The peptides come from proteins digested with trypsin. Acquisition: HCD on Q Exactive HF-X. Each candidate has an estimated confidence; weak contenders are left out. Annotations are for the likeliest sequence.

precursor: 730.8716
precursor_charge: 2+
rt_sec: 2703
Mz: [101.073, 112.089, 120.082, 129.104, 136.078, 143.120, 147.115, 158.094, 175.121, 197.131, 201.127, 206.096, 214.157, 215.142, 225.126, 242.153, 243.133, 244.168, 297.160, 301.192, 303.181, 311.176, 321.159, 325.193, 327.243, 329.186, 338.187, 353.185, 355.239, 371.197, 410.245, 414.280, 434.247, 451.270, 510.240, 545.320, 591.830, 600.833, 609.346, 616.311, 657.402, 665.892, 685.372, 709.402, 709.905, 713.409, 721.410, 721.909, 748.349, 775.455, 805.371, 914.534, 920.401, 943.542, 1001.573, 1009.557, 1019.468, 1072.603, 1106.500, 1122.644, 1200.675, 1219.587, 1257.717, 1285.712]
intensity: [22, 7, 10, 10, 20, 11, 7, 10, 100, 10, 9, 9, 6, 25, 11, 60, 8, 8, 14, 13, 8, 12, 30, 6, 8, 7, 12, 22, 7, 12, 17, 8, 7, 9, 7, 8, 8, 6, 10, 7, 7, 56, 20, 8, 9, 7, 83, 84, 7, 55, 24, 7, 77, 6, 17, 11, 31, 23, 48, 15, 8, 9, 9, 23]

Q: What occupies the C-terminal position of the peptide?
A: Arginine, i.e. R.

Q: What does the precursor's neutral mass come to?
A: With 1.00728 as the proton mass, (m/z − 1.00728) × 2 = 1459.729 Da.

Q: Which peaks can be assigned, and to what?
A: {"175.12": "y1", "303.18": "y3", "748.35": "y7", "805.37": "y8", "920.40": "y9", "1019.47": "y10", "510.24": "y10^2+", "1106.50": "y11", "1219.59": "y12", "242.15": "b3", "355.24": "b4", "158.09": "y1-17", "101.07": "a2", "214.16": "a3", "327.24": "a4", "112.09": "imm. R-17"}

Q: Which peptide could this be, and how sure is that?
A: AGILSVN(deam)GGQMEGAR - 0.99

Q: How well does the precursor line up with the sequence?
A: With a calculated m/z of 730.8617, the error comes to +13.5 ppm.

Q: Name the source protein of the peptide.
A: Amino acid ABC transporter permease (KII88_05375, A0AB35FZ46, Leuconostoc gelidum), residues 104 to 118; the same sequence is also encoded elsewhere (other genes: 1).